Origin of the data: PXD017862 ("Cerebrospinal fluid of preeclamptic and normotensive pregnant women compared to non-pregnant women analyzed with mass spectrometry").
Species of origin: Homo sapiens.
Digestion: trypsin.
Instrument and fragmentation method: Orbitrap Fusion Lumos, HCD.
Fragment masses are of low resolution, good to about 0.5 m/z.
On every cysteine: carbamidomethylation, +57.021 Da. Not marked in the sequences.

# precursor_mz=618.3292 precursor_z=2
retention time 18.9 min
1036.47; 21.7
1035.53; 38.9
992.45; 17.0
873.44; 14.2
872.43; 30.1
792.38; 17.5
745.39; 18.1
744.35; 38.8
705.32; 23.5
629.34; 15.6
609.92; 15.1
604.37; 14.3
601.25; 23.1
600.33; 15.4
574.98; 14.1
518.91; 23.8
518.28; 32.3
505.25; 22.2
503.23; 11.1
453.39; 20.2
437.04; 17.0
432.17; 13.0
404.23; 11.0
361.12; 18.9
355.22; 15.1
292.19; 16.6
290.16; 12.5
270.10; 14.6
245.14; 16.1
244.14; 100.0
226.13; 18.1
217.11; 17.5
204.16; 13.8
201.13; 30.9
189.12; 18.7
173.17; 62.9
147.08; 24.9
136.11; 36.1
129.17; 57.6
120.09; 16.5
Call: SLYKEELEPK
Chance of being right: 0.99
Modified residues: none
Calculated mass: 1234.6445 Da
Precursor mass error: -0.5 ppm
Explained intensity: 62%
Cleavages seen: 7 of 9
Protein: Protein O-linked-mannose beta-1,2-N-acetylglucosaminyltransferase 1 (POMGNT1, Q8WZA1)
Residues: 456-465
Species: Homo sapiens
Observed mass: 1234.644 Da
Order taken from the database: E5-L7
Fragment matches: 129.17 y1-H2O, 136.11 imm Y, 147.08 y1, 173.17 a2, 201.13 b2, 226.13 y2-H2O, 244.14 y2, 355.22 y3-H2O, 432.17 b7++, 518.28 y8++, 574.98 y9++, 604.37 b5-NH3, 744.35 y6, 745.39 y6 M+1, 872.43 y7, 873.44 y7 M+1, 992.45 b8, 1035.53 y8, 1036.47 y8 M+1